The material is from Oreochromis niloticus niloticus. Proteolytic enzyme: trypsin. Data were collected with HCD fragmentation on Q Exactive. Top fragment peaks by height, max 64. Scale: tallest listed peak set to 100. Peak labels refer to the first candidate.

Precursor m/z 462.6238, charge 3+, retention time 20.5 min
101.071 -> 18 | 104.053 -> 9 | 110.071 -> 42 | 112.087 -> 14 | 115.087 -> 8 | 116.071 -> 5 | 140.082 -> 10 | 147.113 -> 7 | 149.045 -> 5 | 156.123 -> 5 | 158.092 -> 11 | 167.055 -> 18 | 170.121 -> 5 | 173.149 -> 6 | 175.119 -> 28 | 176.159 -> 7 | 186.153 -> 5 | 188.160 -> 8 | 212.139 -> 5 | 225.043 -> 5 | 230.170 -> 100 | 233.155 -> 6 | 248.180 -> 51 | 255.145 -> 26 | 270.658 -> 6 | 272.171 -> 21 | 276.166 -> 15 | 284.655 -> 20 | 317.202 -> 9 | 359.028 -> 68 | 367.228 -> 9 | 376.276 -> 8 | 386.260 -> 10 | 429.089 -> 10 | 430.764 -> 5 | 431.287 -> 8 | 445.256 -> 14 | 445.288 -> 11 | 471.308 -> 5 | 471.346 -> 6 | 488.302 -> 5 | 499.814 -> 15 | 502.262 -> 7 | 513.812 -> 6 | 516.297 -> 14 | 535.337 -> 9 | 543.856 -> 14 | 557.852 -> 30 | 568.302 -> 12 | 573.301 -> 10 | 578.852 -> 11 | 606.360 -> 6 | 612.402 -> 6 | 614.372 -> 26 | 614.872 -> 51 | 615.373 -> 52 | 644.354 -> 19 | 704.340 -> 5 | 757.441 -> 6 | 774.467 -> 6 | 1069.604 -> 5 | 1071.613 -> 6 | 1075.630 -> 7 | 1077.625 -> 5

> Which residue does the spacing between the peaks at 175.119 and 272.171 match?
Difference 97.052, in line with proline (P) (residue mass 97.053).

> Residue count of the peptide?
Peptide length = 8 residues.

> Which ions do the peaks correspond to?
175.119 → y_1+
272.171 → y_2+
471.308 → y_6++
535.337 → y_7++
317.202 → b_1+
445.256 → b_2+
516.297 → b_3+
644.354 → b_4+
757.441 → b_5+
557.852 → b_6++
158.092 → y_1-NH3+
255.145 → y_2-NH3+
612.402 → y_3-NH3+
488.302 → a_3+
101.071 → immonium Q
112.087 → immonium R-NH3
230.170 → intact tag

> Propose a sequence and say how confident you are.
[TMT6plex]-SQAQLK[TMT6plex]PR, probability 0.99

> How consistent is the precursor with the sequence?
Using the theoretical m/z of 462.6258, one obtains an error of -4.4 ppm.

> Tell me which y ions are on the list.
y1, y2, y6 and y7.

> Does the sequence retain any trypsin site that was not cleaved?
No missed cleavages.